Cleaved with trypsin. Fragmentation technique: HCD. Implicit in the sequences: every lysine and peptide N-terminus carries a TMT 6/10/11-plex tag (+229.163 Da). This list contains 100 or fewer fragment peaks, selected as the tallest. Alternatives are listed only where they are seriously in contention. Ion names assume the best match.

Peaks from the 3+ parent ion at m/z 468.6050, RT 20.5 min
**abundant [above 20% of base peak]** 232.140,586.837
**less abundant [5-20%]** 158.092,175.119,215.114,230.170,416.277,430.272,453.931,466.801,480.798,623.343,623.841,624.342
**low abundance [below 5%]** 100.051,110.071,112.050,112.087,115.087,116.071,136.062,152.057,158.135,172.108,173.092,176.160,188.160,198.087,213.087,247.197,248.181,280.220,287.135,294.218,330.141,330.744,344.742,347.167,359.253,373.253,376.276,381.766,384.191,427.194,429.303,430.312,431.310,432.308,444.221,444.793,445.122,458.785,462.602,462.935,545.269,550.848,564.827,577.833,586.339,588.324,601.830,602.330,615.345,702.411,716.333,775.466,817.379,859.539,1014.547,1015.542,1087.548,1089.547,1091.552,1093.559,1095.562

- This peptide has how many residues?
  It contains 9 residues.

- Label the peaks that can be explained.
  175.119 [y1], 232.140 [y2], 347.167 [y3], 444.221 [y4], 545.269 [y5], 716.333 [y7], 817.379 [y8], 294.218 [b1++], 344.742 [b2++], 373.253 [b3++], 859.539 [b4], 430.272 [b4++], 480.798 [b5++], 586.837 [b7++], 615.345 [b8++], 158.092 [y1-NH3], 215.114 [y2-NH3], 330.141 [y3-NH3], 427.194 [y4-NH3], 577.833 [b7-H2O++], 462.602 [p-H2O+++], 213.087 [internal PD], 112.087 [imm. R-NH3], 230.170 [whole tag], 462.935 [p-H2O+++ iso1]

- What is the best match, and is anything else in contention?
  KTGNTPDGR
How sure: 90%
Competing matches: none

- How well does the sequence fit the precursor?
  theoretical_mz=468.6051; error=-0.2 ppm.

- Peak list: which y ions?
  y1, y2, y3, y4, y5, y7 and y8.